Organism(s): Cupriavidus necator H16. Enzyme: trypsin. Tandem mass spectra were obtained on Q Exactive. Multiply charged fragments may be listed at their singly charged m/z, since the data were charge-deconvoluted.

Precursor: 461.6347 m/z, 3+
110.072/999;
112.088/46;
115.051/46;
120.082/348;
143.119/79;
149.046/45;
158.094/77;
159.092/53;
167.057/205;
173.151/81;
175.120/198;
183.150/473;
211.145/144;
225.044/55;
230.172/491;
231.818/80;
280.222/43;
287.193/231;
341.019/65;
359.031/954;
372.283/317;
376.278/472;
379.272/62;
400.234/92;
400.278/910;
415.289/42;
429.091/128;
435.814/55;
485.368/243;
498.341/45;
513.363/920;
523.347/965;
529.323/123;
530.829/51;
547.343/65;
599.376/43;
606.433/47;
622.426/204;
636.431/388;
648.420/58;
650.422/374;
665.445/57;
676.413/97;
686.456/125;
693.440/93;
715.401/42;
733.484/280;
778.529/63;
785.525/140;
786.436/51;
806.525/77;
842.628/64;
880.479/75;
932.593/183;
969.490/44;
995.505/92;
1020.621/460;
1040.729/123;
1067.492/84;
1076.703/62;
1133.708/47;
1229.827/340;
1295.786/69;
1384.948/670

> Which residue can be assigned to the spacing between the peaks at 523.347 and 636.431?
The separation is 113.084, consistent with leucine or isoleucine (L/I) at residue mass 113.084.

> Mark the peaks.
376.278,y1
523.347,y2
636.431,y3
733.484,y4
287.193,b1
400.278,b2
513.363,b3
650.422,b4
372.283,a2
485.368,a3
622.426,a4
183.150,PL-CO internal
211.145,PL internal
110.072,H immonium
120.082,F immonium
230.172,intact tag

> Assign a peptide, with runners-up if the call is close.
- [+229.1629]-GLIHPLFK[+229.1629] - 0.99

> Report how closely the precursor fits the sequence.
Computed m/z 461.6357, giving -2.1 ppm error.

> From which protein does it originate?
ABC transporter permease (H16_A0289, Q0KEY1), residues 419 to 426.

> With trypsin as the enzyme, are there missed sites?
No.

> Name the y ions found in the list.
y1, y2, y3 and y4.